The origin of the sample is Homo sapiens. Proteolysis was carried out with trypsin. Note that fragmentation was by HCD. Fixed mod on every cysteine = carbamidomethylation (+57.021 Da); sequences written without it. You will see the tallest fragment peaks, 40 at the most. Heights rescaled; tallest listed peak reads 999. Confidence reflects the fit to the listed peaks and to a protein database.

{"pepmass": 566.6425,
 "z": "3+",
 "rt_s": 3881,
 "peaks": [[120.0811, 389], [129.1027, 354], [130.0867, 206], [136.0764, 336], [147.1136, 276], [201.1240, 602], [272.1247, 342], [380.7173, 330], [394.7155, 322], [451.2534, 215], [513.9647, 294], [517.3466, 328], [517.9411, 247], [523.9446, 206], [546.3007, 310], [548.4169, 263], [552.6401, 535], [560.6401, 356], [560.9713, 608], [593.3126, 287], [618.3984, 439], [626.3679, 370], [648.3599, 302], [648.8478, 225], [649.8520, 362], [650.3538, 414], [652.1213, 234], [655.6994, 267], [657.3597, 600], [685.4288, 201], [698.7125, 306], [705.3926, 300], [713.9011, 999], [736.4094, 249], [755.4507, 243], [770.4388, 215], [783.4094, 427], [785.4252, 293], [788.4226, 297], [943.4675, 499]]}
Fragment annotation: y(1)-H2O = 129.1027 | y(1)-NH3 = 130.0867 | y(1) = 147.1136 | b(2) = 272.1247 | y(12)^3+ = 513.9647 | y(4) = 517.3466 | precursor-H2O^3+ = 560.6401 | precursor-NH3^3+ = 560.9713 | y(5) = 618.3984 | y(10)-H2O^2+ = 648.3599 | y(10)-NH3^2+ = 648.8478 | y(10)^2+ = 657.3597 | y(11)-NH3^2+ = 705.3926 | y(11)^2+ = 713.9011 | y(6) = 755.4507 | y(12)^2+ = 770.4388 | b(7) = 943.4675
Best candidate: (+43.01)-DILCRLEHTTLRK
Confidence: near certain, 99%
Lower-ranked matches: none found
Molecular formula: C71H124N24O22S; Protein match: DNA-directed RNA polymerase II subunit RPB1 (POLR2A, P24928); Residues: 1156-1168; Species: Homo sapiens; Observed mass: 1696.906 Da; Stretches of unproven order: C4-E7, T10-R12